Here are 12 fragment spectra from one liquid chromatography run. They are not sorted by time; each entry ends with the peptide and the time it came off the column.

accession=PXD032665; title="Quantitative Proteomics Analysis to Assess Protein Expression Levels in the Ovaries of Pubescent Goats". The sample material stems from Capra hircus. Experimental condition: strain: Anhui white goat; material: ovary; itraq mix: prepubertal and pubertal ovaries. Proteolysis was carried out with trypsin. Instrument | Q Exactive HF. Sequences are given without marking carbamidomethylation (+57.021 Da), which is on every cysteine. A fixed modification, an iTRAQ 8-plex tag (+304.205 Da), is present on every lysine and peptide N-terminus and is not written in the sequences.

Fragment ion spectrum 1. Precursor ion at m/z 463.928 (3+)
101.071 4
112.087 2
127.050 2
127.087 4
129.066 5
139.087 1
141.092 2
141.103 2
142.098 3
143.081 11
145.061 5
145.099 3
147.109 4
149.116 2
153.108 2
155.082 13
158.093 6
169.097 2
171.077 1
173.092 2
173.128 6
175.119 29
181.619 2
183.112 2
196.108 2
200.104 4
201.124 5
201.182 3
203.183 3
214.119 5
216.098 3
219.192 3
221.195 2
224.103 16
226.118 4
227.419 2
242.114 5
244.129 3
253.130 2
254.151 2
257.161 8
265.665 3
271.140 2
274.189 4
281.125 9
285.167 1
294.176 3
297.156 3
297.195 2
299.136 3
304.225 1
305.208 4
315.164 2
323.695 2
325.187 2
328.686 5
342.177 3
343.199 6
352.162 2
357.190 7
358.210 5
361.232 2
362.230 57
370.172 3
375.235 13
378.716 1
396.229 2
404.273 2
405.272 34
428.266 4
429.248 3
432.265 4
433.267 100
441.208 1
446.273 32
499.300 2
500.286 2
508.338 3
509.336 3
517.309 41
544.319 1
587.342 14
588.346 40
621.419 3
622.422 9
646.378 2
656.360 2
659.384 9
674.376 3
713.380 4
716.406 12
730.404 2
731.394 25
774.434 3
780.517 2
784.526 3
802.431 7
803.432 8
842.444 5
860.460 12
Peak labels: 433.267 is b2, 362.230 is b1, 517.309 is y5, 588.346 is y6, 405.272 is a2, 446.273 is y4, 175.119 is y1, 731.394 is b6, 224.103 is int(PGS-H2O), 587.342 is b4, 155.082 is int(PG), 375.235 is y3, 860.460 is y10, 716.406 is y8, 143.081 is int(AA), 659.384 is y7, 257.161 is y2-NH3, 803.432 is y9, 802.431 is b7, 343.199 is int(AATV), 173.128 is int(TV-CO), 158.093 is y1-NH3, 214.119 is int(AAA), 145.061 is int(GS), 201.124 is int(TV), 358.210 is y3-NH3, 129.066 is int(GA), 842.444 is y10-H2O, 242.114 is int(PGS), 713.380 is b6-H2O, 101.071 is int(GA-CO), 127.087 is int(PG-CO), 274.189 is y2, 200.104 is int(GAA), 226.118 is int(APG), 428.266 is y4-H2O, 244.129 is int(AAT), 299.136 is int(PGSG), 429.248 is y4-NH3, 216.098 is int(SGA), 674.376 is b5, 370.172 is int(PGSGA), 656.360 is b5-H2O, 271.140 is int(GAAA), 141.103 is int(AP-CO), 112.087 is imm. R-NH3, 646.378 is a5, 169.097 is int(AP), 173.092 is int(AT), 499.300 is y5-H2O, 183.112 is int(TV-H2O), 315.164 is int(AAAT), 127.050 is int(GS-H2O), 500.286 is y5-NH3, 441.208 is int(PGSGAA)
Match: GAPGSGAAAATVR
Reliability: very strong
Other candidates: none found
tR = 23.9 min

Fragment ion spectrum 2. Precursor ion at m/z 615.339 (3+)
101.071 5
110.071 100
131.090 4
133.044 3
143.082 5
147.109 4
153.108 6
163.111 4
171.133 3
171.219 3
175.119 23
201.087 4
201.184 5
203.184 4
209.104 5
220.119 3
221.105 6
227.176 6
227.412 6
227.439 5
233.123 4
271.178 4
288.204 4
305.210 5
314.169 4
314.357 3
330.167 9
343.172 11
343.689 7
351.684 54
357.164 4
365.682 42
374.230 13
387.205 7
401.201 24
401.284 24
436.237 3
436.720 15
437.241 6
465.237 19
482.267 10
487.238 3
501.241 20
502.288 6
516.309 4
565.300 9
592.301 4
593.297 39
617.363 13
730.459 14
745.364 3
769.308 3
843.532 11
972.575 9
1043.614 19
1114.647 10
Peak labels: 110.071 is imm. H, 365.682 is b3++, 593.297 is b2, 401.201 is b4++, 401.284 is y3, 175.119 is y1, 501.241 is b6++, 465.237 is b1, 1043.614 is y9, 436.720 is b5++, 730.459 is y6, 617.363 is y5, 843.532 is y7, 1114.647 is y10, 330.167 is int(ITD), 972.575 is y8, 565.300 is a2, 437.241 is a1, 227.176 is int(II), 101.071 is imm. Q, 143.082 is int(AA), 305.210 is intact tag, 209.104 is int(HA), 314.169 is int(AEI), 516.309 is y4, 288.204 is y2, 357.164 is b3-NH3++, 271.178 is y2-NH3, 201.087 is int(AE), 133.044 is imm. C(cam)
Match: CQHAAEIITDLLR
Reliability: very strong
Other candidates: none found
tR = 52.0 min

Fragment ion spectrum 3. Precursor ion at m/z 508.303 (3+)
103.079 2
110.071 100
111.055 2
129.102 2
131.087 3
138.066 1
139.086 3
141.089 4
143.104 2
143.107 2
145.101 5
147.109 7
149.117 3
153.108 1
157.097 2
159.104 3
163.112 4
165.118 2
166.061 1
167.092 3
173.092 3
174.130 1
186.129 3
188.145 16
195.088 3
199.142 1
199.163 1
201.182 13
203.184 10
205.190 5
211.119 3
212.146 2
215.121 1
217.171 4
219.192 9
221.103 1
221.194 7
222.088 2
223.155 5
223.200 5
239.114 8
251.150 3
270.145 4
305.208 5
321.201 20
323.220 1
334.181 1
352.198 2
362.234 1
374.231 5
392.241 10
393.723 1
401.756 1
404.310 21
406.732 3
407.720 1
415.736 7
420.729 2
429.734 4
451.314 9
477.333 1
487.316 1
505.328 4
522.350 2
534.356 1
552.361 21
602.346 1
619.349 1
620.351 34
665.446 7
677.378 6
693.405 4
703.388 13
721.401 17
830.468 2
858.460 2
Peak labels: 110.071 is imm. H, 620.351 is b3, 552.361 is y2, 721.401 is b4, 703.388 is b4-H2O, 392.241 is b1, 451.314 is y1, 239.114 is int(TH), 665.446 is y3, 223.155 is int(HI-CO), 693.405 is a4, 505.328 is b2, 429.734 is b5++, 211.119 is int(TH-CO), 251.150 is int(HI), 420.729 is b5-H2O++, 830.468 is a5, 352.198 is int(THI), 858.460 is b5, 602.346 is b3-H2O, 487.316 is b2-H2O, 401.756 is y4++, 534.356 is y2-H2O, 477.333 is a2, 221.103 is int(TH-H2O)
Match: SLDTHITK
Reliability: very strong
Other candidates: none found
tR = 28.6 min

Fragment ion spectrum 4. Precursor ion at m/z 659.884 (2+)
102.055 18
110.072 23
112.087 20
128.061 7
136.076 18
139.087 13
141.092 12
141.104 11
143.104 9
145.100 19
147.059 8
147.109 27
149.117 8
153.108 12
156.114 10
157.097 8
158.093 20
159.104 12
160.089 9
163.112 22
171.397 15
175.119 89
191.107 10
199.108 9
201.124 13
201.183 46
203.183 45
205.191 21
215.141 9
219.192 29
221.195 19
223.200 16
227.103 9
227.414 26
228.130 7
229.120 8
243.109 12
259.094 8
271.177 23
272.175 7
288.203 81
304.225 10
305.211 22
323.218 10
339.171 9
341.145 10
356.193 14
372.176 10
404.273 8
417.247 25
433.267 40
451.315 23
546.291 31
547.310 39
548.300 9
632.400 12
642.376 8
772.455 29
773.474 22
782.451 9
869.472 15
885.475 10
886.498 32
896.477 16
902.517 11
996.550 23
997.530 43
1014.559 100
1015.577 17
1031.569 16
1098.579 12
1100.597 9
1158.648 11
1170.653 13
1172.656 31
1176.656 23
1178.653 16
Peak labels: 1014.559 is b6-NH3, 175.119 is y1, 288.203 is y2, 433.267 is b1, 547.310 is b2, 886.498 is y7, 546.291 is y4, 772.455 is y6, 417.247 is y3, 271.177 is y2-NH3, 773.474 is b4, 305.211 is intact tag, 158.093 is y1-NH3, 112.087 is imm. R-NH3, 102.055 is imm. E, 1031.569 is b6, 869.472 is y7-NH3, 632.400 is a3, 902.517 is b5, 372.176 is int(IEE), 642.376 is b3-H2O
Match: QNLIEELR
Reliability: strong
Other candidates: none found
tR = 43.7 min

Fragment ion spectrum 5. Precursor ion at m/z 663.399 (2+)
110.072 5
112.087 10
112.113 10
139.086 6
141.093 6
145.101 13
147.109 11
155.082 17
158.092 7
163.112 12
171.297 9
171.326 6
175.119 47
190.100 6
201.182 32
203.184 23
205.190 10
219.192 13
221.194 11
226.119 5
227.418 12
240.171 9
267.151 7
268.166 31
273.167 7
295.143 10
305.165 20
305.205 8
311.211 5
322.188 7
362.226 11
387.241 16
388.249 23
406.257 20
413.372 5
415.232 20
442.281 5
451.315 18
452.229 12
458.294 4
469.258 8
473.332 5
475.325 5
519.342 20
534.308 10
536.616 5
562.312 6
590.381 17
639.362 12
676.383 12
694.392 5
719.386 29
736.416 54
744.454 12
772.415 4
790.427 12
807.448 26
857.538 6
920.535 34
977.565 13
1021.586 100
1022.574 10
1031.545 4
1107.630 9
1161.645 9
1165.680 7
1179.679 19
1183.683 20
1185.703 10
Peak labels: 736.416 is y6, 175.119 is y1, 920.535 is y8, 268.166 is int(PGL), 719.386 is y6-NH3, 807.448 is y7, 415.232 is int(PGLF), 406.257 is b1, 305.165 is y2-NH3, 519.342 is b2, 590.381 is b3, 452.229 is y3-NH3, 639.362 is y5, 744.454 is b5, 790.427 is y7-NH3, 112.087 is imm. R-NH3, 469.258 is y3, 158.092 is y1-NH3, 322.188 is y2, 857.538 is b6, 226.119 is int(APG)
Match: TLAPGLFFR
Reliability: very strong
Other candidates: none found
tR = 52.1 min

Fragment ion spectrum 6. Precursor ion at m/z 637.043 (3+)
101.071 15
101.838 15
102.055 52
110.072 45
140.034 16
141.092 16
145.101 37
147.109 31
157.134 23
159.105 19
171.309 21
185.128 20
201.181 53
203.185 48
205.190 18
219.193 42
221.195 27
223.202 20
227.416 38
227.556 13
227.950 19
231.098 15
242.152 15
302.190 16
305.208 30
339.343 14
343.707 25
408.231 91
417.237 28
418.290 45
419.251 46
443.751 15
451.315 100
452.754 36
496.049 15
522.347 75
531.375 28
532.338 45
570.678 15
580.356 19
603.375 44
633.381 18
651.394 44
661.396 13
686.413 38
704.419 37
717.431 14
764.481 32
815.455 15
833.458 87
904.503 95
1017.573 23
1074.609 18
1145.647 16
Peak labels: 451.315 is y1, 904.503 is b6, 833.458 is b5, 522.347 is y2, 102.055 is imm. E, 419.251 is b1, 532.338 is b2, 603.375 is b3, 651.394 is y3, 686.413 is b4-H2O, 704.419 is b4, 764.481 is y4, 305.208 is intact tag, 157.134 is int(LA-CO), 1017.573 is b7, 185.128 is int(LA), 1074.609 is b8, 633.381 is y3-H2O, 1145.647 is b9, 231.098 is int(TE), 815.455 is b5-H2O
Match: NLATEALGALEAK
Reliability: very strong
Other candidates: none found
tR = 53.7 min

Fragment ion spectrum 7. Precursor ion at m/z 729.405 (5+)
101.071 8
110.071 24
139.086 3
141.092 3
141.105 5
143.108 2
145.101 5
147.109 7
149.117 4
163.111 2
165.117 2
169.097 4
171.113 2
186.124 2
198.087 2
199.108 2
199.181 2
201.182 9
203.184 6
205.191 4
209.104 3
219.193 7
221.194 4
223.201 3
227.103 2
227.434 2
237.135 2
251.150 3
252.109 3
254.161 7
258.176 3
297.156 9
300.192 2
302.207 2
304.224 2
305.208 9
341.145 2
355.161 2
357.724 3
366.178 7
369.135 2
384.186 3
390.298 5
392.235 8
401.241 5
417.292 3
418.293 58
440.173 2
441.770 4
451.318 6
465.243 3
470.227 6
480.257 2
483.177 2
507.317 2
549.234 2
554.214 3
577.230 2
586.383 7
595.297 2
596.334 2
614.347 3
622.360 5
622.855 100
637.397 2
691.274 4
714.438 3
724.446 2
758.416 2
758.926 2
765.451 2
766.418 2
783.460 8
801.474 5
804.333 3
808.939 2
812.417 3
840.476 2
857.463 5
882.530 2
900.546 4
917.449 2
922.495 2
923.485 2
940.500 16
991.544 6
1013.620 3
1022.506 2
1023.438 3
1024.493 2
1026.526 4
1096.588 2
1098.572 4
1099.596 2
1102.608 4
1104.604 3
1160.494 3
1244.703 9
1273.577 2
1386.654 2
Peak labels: 622.855 is y7++, 418.293 is b1, 110.071 is imm. H, 1244.703 is y7, 297.156 is int(PAQ), 783.460 is b5-H2O, 101.071 is imm. Q, 254.161 is int(PR), 586.383 is b3, 991.544 is y5, 470.227 is int(PTGVD), 451.318 is y1, 857.463 is y12++, 390.298 is a1, 801.474 is b5, 900.546 is b6, 169.097 is int(PA), 1013.620 is b7, 714.438 is b4, 614.347 is y7-NH3++, 384.186 is int(PAQS), 252.109 is int(HN), 209.104 is int(HA), 251.150 is int(LH), 440.173 is int(HACA), 199.108 is int(PT), 596.334 is int(PAQSVI), 808.939 is y11++, 637.397 is y2, 227.103 is int(PE), 369.135 is int(HAC), 171.113 is int(PT-CO), 480.257 is int(PRPE), 300.192 is int(SVI), 765.451 is y3, 882.530 is b6-H2O, 483.177 is int(CAHN), 758.416 is y10++, 724.446 is b11++, 355.161 is int(PEQ)
Match: IPAQSVILLHACAHNPTGVDPRPEQWK
Reliability: strong
Other candidates: none found
tR = 44.3 min

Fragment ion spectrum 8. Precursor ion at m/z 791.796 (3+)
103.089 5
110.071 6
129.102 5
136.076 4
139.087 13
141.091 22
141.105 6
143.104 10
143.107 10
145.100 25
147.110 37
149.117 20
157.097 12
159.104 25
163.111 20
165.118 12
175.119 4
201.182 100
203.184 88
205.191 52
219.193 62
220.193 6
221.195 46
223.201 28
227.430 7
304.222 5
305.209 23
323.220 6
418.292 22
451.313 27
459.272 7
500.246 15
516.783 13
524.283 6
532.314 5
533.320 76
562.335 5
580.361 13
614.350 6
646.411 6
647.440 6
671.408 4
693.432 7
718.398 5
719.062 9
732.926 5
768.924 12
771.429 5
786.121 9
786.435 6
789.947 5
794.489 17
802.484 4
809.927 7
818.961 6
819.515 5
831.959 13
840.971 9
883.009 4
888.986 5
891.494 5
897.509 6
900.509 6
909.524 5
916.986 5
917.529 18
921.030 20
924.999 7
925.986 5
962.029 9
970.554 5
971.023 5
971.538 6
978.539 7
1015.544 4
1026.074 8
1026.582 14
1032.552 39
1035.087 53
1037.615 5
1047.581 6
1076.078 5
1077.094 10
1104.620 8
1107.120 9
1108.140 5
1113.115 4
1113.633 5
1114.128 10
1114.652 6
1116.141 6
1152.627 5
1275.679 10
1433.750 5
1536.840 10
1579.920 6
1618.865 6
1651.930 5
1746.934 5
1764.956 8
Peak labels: 533.320 is b2, 1032.552 is b6, 451.313 is y1, 305.209 is intact tag, 418.292 is b1, 921.030 is y10++, 917.529 is b5, 794.489 is y4, 500.246 is int(DLRD), 580.361 is y2, 516.783 is b6++, 831.959 is b9-H2O++, 962.029 is b11++, 840.971 is b9++, 786.121 is parent-NH3+++, 693.432 is y3, 459.272 is b5++, 978.539 is y11++, 897.509 is b10++, 646.411 is b3, 786.435 is y8++, 614.350 is y10+++, 900.509 is b5-NH3, 888.986 is b10-NH3++, 909.524 is y5, 562.335 is y2-H2O, 891.494 is y5-H2O, 732.926 is b7++, 1015.544 is b6-NH3, 671.408 is y6++
Match: LDLRDDKDTIEK
Reliability: very strong
Other candidates: none found
tR = 34.6 min

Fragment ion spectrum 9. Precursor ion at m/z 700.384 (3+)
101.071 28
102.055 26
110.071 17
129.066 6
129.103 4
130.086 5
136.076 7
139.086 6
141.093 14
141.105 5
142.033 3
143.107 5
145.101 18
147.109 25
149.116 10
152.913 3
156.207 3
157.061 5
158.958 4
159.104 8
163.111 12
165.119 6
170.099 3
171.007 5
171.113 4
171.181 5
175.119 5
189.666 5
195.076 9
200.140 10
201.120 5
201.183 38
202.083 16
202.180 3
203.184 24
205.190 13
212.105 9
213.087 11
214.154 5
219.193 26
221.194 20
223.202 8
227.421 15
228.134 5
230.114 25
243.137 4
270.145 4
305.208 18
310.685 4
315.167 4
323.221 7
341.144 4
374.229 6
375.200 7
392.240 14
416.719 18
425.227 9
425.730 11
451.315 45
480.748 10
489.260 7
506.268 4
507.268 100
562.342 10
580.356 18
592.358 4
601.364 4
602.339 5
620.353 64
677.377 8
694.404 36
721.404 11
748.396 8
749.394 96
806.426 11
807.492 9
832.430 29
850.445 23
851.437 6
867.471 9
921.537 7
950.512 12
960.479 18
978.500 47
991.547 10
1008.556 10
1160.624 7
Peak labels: 507.268 is b2, 749.394 is b4, 620.353 is b3, 978.500 is b6, 451.315 is y1, 694.404 is y3, 832.430 is b5-H2O, 101.071 is imm. Q, 102.055 is imm. E, 230.114 is int(TQ), 850.445 is b5, 580.356 is y2, 960.479 is b6-H2O, 202.083 is int(SN), 392.240 is b1, 721.404 is a4, 562.342 is y2-H2O, 1008.556 is y6, 200.140 is int(NL-CO), 807.492 is y4, 677.377 is y3-NH3, 489.260 is b2-H2O, 921.537 is y5, 201.120 is int(IS), 602.339 is b3-H2O, 228.134 is int(NL), 315.167 is int(ISN), 592.358 is a3
Match: SDLETQISNLNEK
Reliability: very strong
Other candidates: none found
tR = 40.0 min

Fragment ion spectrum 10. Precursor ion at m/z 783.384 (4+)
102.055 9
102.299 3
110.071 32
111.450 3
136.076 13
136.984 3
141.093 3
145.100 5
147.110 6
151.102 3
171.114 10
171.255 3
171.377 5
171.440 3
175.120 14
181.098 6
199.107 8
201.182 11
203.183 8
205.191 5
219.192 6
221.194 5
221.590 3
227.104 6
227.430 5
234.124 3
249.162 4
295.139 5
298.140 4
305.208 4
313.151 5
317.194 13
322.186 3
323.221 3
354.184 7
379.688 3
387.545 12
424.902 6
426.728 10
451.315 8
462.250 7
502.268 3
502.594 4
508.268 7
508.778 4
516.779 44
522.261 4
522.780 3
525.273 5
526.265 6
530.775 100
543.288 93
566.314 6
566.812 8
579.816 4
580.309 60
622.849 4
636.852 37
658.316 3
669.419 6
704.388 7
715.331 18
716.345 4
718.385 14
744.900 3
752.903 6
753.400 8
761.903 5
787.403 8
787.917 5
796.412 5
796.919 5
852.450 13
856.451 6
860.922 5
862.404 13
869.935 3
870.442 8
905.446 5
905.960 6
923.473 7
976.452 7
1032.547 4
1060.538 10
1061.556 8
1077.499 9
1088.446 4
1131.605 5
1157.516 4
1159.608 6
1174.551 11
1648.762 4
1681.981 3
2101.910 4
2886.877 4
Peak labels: 530.775 is b6++, 543.288 is y5, 580.309 is b7++, 636.852 is b8++, 110.071 is imm. H, 715.331 is y7, 175.120 is y1, 718.385 is b9++, 852.450 is b4, 136.076 is imm. Y, 862.404 is y8, 317.194 is y3, 1174.551 is y11, 171.114 is int(PT-CO), 426.728 is b4++, 1060.538 is b6, 1077.499 is y10, 102.055 is imm. E, 753.400 is b10-NH3++, 199.107 is int(PT), 354.184 is b6+++, 923.473 is b5, 976.452 is y9, 508.268 is b10+++, 462.250 is b5++, 227.104 is int(PE), 752.903 is b10-H2O++, 526.265 is y5-NH3, 1159.608 is b7, 181.098 is int(PT-H2O), 424.902 is b8+++, 860.922 is b12-H2O++, 313.151 is int(PTN), 761.903 is b10++, 295.139 is int(PTN-H2O), 905.446 is b13++, 796.919 is b11-NH3++, 525.273 is y5-H2O, 796.412 is b11-H2O++, 522.261 is b6-NH3++, 298.140 is int(PEA), 1032.547 is a6, 1157.516 is y11-NH3, 658.316 is y6, 869.935 is b12++
Match: FREDAHVLYSSEAFPTNFGDPEAAR
Reliability: very strong
Other candidates: none found
tR = 46.6 min

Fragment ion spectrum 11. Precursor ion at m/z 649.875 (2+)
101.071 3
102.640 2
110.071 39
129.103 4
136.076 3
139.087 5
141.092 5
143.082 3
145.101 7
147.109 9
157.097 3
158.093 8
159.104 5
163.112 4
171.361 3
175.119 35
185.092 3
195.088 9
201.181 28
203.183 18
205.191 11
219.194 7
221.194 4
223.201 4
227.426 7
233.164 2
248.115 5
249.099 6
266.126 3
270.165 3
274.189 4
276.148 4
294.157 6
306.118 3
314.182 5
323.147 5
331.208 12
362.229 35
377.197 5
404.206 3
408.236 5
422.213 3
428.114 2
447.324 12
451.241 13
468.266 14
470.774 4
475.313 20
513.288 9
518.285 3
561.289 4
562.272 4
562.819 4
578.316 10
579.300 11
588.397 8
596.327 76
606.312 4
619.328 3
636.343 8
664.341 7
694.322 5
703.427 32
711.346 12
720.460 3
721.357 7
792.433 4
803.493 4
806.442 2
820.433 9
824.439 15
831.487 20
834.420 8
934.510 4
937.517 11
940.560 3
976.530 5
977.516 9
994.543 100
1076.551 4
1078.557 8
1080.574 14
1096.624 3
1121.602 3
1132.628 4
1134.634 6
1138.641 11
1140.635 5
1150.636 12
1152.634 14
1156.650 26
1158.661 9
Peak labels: 596.327 is y5, 110.071 is imm. H, 362.229 is b1, 175.119 is y1, 703.427 is b4, 475.313 is b2, 831.487 is b5, 824.439 is y7, 468.266 is y4, 451.241 is y4-NH3, 447.324 is a2, 331.208 is y3, 711.346 is y6, 937.517 is y8, 579.300 is y5-NH3, 195.088 is int(HG), 513.288 is b7++, 588.397 is b3, 158.093 is y1-NH3, 294.157 is int(HGV), 314.182 is y3-NH3, 694.322 is y6-NH3, 323.147 is int(QHG), 803.493 is a5, 274.189 is y2, 129.103 is int(GV-CO), 562.819 is b8++, 157.097 is int(GV), 404.206 is y7-NH3++, 266.126 is int(QH), 101.071 is imm. Q, 422.213 is int(QHGV), 806.442 is y7-H2O
Match: GLLDQHGVR
Reliability: very strong
Other candidates: none found
tR = 28.9 min

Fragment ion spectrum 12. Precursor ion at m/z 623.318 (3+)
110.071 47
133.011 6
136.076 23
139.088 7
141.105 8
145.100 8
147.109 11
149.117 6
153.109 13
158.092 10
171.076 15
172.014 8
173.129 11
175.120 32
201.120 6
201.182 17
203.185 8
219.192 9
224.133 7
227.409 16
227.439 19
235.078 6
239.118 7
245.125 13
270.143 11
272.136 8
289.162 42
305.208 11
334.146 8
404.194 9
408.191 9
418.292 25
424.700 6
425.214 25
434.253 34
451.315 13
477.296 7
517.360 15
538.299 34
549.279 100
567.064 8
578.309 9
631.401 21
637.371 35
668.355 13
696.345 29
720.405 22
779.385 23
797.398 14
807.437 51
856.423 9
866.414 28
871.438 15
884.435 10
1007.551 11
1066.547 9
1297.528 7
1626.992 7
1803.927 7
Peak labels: 549.279 is b2, 807.437 is y7-CH4SO, 637.371 is y5, 538.299 is y4, 434.253 is b1, 175.120 is y1, 696.345 is b3, 866.414 is b5-H2O, 425.214 is y3, 779.385 is b4-H2O, 136.076 is imm. Y, 720.405 is y6-CH4SO, 871.438 is y7, 797.398 is b4, 245.125 is y2-NH3, 668.355 is a3, 1007.551 is y9-CH4SO, 158.092 is y1-NH3, 884.435 is b5, 408.191 is y3-NH3, 1066.547 is b7-H2O, 334.146 is int(SM[Oxidation]V)
Match: EDFTSLSM[Oxidation]VLYSR
Reliability: very strong
Other candidates: none found
tR = 51.8 min